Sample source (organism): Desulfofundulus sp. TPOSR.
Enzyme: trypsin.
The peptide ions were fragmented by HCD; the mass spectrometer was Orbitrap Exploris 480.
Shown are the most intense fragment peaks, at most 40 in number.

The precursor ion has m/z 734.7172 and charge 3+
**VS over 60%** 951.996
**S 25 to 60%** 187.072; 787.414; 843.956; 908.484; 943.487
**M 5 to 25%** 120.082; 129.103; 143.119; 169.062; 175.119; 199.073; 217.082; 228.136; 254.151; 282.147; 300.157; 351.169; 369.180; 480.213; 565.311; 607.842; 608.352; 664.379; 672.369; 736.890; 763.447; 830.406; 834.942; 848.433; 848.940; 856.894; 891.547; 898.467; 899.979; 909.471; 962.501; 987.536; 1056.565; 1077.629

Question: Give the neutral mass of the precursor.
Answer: 2201.130 Da [(m/z − 1.00728) × 3].

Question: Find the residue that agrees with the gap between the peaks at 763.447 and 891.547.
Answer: Gap of 128.100 observed, consistent with residue mass 128.095 for lysine (K).

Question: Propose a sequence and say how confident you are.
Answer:
1) EGISELTEEHWKVVNYLR 99%

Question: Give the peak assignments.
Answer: y15++ at 952.00, y12++ at 787.41, y13++ at 843.96, y15-NH3++ at 943.49, y14++ at 908.48, b2 at 187.07, y11++ at 736.89, y7 at 891.55, y8 at 1077.63, y6 at 763.45, y9++ at 607.84, y5 at 664.38, internal-SE at 217.08, b3 at 300.16, y1 at 175.12, y13-H2O++ at 834.94, internal-SE-H2O at 199.07, b4-H2O at 369.18, b3-H2O at 282.15, y4 at 565.31, b2-H2O at 169.06, y10++ at 672.37

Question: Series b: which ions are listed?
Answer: b2 and b3.

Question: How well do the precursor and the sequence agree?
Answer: Referenced to the computed m/z of 734.7112, the error is +8.2 ppm.